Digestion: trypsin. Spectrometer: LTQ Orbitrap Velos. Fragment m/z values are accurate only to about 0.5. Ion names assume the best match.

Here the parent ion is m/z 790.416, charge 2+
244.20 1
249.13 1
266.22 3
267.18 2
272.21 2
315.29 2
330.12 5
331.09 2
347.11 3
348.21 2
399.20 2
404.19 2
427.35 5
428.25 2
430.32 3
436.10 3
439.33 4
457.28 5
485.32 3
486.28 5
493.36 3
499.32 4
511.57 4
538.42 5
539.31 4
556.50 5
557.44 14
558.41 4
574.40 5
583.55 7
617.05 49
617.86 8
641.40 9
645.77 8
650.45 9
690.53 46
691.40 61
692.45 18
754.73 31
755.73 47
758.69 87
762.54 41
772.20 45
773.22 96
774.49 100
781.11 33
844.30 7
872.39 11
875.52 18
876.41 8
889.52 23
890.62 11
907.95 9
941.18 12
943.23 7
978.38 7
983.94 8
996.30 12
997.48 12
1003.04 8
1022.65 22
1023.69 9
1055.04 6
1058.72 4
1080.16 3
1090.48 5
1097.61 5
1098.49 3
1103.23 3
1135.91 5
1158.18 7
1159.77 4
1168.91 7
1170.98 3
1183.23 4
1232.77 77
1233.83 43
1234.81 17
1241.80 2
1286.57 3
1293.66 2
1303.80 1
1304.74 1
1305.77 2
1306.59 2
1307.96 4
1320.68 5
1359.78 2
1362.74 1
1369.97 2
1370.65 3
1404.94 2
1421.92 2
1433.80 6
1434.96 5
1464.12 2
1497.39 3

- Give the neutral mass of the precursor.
  First m/z − 1.00728, then × 2: 1578.817 Da.

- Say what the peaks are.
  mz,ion
330.12,b3-H2O
348.21,b3
427.35,b4-H2O
493.36,y4
558.41,b5
617.05,y11(2+)
690.53,y12(2+)
691.40,y6
692.45,y6 isotope
762.54,y7
781.11,p-H2O(2+)
875.52,y8
876.41,y8 isotope
889.52,b8
890.62,b8 isotope
1022.65,y9
1023.69,y9 isotope
1232.77,y11
1233.83,y11 isotope
1305.77,b12
1306.59,b12 isotope
1433.80,b13
1434.96,b13 isotope

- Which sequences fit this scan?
  ISM[+15.9949]PIM[+15.9949]IAPTAFQK
Certainty: very high, 99%
Other contenders: n/a

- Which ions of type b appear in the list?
  b3, b5, b8, b12 and b13.

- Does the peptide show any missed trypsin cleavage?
  No.